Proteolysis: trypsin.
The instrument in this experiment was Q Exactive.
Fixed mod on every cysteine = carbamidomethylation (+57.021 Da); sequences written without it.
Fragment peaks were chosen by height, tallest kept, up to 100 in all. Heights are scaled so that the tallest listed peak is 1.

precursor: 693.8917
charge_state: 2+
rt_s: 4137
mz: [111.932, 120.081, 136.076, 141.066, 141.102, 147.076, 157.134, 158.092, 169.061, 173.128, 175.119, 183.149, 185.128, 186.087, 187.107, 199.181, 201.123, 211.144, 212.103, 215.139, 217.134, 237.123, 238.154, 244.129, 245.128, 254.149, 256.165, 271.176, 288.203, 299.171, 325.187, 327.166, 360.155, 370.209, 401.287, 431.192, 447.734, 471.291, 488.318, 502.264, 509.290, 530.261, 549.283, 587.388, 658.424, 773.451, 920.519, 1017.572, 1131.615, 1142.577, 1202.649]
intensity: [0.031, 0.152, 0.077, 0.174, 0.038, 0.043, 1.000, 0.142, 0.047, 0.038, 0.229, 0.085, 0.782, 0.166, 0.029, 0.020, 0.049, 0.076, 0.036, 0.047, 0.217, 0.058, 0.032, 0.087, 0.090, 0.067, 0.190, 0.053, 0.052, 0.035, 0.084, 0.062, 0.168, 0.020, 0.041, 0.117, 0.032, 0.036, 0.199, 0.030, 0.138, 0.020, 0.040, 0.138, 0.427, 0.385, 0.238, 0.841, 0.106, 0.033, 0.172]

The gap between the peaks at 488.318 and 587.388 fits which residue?
A residue mass of 99.068, that of valine (V), matches the observed gap of 99.070.

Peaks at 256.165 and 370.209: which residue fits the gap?
Here the gap is 114.044, a match for asparagine (N) with its residue mass of 114.043.

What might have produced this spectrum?
AIANPFDAVSLLR
Estimated probability: 99%

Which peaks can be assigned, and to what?
175.119 y1
288.203 y2
401.287 y3
488.318 y4
587.388 y5
658.424 y6
773.451 y7
920.519 y8
1017.572 y9
509.290 y9^2
1131.615 y10
1202.649 y11
185.128 b2
256.165 b3
370.209 b4
158.092 y1-NH3
271.176 y2-NH3
471.291 y4-NH3
238.154 b3-H2O
157.134 a2
173.128 internal-SL-CO
186.087 internal-AN
187.107 internal-VS
201.123 internal-SL
212.103 internal-NP
217.134 internal-PF-CO
245.128 internal-PF
299.171 internal-IAN
360.155 internal-PFD
431.192 internal-PFDA
530.261 internal-PFDAV
120.081 immonium F

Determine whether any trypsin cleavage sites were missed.
No missed cleavages.

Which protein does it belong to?
ATP-dependent DNA helicase (Synpcc7942_2168, Q31L71), residues 453 to 465; the same sequence is also encoded elsewhere (other genes: 1).